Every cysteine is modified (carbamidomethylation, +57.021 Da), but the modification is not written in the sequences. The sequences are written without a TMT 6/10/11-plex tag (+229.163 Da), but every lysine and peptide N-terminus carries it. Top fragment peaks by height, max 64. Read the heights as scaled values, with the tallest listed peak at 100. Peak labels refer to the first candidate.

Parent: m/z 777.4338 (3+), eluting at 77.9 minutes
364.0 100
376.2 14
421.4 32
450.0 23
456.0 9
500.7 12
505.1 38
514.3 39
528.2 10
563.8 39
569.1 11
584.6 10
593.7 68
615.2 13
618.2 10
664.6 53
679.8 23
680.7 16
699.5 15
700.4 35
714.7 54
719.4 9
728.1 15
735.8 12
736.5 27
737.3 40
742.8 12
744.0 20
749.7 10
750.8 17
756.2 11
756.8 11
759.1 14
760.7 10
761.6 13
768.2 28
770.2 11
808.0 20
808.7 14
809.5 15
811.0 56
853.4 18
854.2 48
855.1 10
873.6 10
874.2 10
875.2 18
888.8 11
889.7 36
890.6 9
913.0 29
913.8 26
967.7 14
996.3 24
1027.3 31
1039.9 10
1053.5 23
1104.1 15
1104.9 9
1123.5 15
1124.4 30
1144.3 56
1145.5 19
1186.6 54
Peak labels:
mz,ion
376.2,y1
505.1,y2
514.3,b8-H2O++
563.8,b9-H2O++
593.7,y8++
618.2,y3
719.4,b12-H2O++
736.5,y11++
875.2,y5
1144.3,b9
1186.6,y8
Match: VTEQGDVSVPTLEQLEK
Assignment confidence: 90%
Modified residues: only the fixed ones; Molecular formula: C96[13C]8H174N22[15N]2O35; Mass error: +0.6 ppm; Cleavages seen: 6 of 16; Organism: Mus musculus; Measured neutral mass: 2329.280 Da; Order not shown by the fragments: V1-D6, V7-V9, P10-L12, E13-Q14

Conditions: Sample source (organism): Mus musculus. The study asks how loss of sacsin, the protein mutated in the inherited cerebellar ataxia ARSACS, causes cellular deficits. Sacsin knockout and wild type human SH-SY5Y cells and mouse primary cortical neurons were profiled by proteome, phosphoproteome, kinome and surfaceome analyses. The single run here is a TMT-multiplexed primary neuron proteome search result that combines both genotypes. The sample was digested using trypsin. MS2 fragmentation method: CID. Fragment masses are of low resolution, good to about 0.5 m/z.